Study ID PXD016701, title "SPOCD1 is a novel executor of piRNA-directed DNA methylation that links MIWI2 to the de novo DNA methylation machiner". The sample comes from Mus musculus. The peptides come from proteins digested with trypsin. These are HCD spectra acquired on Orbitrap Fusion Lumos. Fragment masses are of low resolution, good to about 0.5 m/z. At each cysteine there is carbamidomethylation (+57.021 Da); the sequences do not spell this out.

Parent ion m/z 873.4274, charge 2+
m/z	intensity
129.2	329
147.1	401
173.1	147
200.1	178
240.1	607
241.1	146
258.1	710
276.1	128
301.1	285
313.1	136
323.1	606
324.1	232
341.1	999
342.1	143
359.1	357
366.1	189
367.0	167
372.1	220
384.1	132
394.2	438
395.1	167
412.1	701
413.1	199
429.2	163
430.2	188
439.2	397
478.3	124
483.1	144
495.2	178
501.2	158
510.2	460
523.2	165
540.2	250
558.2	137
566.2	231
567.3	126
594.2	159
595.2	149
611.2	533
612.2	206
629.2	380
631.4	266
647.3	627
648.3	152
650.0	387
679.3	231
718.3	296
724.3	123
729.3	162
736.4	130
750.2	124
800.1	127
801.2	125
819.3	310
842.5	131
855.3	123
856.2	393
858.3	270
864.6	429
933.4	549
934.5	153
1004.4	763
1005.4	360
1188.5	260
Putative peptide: EQTAQAIANTAHAYEK
Probability correct: 99%
Lower-ranked matches: none close
Formula: C74H116N22O27; Intensity explained: 56%; Species: Mus musculus; Order not shown by the fragments: E1-Q2
Peak labels: {"y1": 147.1, "y2": 276.1, "y3": 439.2, "y4": 510.2, "y5": 647.3, "y6": 718.3, "y7": 819.3, "y8": 933.4, "y9": 1004.4, "y11": 1188.5, "b2": 258.1, "b3": 359.1, "b4": 430.2, "b5": 558.2, "b6": 629.2, "b2-H2O": 240.1, "b3-H2O": 341.1, "b4-H2O": 412.1, "b5-H2O": 540.2, "b6-H2O": 611.2, "b7-H2O": 724.3, "precursor-H2O^2": 864.6, "y5 iso1": 648.3, "y8 iso1": 934.5, "y9 iso1": 1005.4}